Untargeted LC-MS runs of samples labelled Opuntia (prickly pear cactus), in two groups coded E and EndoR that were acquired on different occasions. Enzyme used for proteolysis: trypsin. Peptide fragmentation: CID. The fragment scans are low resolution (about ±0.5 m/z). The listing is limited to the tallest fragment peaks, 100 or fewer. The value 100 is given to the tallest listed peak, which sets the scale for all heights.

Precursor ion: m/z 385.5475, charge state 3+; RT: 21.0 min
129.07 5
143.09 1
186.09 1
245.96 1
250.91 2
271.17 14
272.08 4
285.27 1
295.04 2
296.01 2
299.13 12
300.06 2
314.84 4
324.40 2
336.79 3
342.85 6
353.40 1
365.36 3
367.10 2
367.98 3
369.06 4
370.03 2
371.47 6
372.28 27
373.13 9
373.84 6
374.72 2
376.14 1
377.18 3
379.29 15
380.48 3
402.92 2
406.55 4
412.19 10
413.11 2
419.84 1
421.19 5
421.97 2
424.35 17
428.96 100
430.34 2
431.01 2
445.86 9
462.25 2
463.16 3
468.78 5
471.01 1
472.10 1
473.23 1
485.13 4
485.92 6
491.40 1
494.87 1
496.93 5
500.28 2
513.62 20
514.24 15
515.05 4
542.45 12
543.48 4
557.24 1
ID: AGGLLDKPGGNR - secure
Modifications: none
Theoretical neutral mass: 1153.6204 Da
Mass error: +0.3 ppm
Backbone bonds with an ion: 6 of 11
Neutral mass: 1153.621 Da
Ion assignments:
129.07,b2
271.17,y2-H2O or a4
299.13,b4
314.84,y6^2
372.28,y7^2
412.19,b5
413.11,b5 M+1
428.96,y8^2
500.28,y5
513.62,y10^2
542.45,y11^2